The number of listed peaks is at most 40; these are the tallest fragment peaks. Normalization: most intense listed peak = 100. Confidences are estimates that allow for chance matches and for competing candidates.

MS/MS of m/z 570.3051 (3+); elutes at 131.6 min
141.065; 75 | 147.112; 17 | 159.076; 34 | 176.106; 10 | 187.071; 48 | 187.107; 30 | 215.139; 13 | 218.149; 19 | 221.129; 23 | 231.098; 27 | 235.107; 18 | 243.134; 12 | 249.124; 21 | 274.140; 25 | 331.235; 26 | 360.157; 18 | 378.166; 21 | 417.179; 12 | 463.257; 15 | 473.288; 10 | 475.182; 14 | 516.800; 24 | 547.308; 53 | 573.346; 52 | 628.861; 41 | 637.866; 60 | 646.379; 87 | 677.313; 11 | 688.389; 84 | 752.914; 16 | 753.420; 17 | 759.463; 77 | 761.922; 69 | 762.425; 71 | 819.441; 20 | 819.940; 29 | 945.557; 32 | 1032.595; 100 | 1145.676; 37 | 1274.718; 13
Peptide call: ADFTEISK[Carboxymethyl]IVTDLAK
Reliability: likely, 75%
Other possibilities: something unlisted - unlikely, 25%
Precursor neutral mass: 1707.893 Da
Identified fragments:
- 147.112: y1
- 218.149: y2
- 331.235: y3
- 547.308: y5
- 646.379: y6
- 759.463: y7
- 945.557: y8
- 473.288: y8^2+
- 1032.595: y9
- 516.800: y9^2+
- 1145.676: y10
- 573.346: y10^2+
- 1274.718: y11
- 637.866: y11^2+
- 688.389: y12^2+
- 761.922: y13^2+
- 819.441: y14^2+
- 187.071: b2
- 677.313: b6
- 628.861: y11-18^2+
- 752.914: y13-18^2+
- 753.420: y13-17^2+
- 417.179: b4-18
- 159.076: a2
- 215.139: int EI-28
- 221.129: int FT-28
- 231.098: int TE
- 243.134: int EI
- 249.124: int FT
- 274.140: int SK[Carboxymethyl]
- 360.157: int FTE-18
- 378.166: int FTE
- 762.425: y13^2+ M+1
- 819.940: y14^2+ M+1

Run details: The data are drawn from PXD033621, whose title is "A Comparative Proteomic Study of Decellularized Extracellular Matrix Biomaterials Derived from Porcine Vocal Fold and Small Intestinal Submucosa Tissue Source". Derived from Sus scrofa. Digest: trypsin. These spectra were measured on Orbitrap Fusion.